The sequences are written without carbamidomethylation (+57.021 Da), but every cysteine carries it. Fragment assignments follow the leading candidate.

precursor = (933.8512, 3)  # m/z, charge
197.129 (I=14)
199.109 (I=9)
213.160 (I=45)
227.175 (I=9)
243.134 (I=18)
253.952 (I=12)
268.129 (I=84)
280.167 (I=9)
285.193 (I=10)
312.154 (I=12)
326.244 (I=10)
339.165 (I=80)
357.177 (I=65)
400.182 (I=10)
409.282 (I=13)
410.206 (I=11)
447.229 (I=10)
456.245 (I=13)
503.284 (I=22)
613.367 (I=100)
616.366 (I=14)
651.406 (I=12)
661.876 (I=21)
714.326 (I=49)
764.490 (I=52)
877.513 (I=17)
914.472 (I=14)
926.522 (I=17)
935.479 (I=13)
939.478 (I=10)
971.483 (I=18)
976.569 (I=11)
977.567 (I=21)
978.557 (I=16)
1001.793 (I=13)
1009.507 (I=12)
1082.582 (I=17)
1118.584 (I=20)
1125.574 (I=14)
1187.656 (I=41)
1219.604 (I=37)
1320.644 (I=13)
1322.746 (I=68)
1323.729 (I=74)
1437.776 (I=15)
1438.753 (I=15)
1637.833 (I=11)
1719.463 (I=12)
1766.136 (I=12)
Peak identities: y5 (503.284); y6 +L (616.366); y9 +TFI (977.567); y12 +PTF (1322.746); y12++ (661.876); y13 +D (1437.776); b2 +VL (213.160); b3 +L (326.244); b6 +EPV (651.406); b7 +L (764.490); b9 +PD (976.569); internal-PDV (312.154); internal-LDAG (357.177)
Leading candidate: VLLEPVLPDVSSLDPTFTFILDAGLK, high, 90%
Molecular formula: C132H211N27O39; Share of listed intensity explained: 30%; Bonds covered: 10 of 25; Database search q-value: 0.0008; Protein's organism: Nematostella vectensis; Neutral mass: 2798.532 Da

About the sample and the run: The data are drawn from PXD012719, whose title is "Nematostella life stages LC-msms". Taxonomy: Nematostella vectensis. Proteins were subjected to digestion with trypsin. For these measurements the instrument was Q Exactive. The peak lists were processed by MaxQuant, which moves fragments of known charge to their 1+ m/z.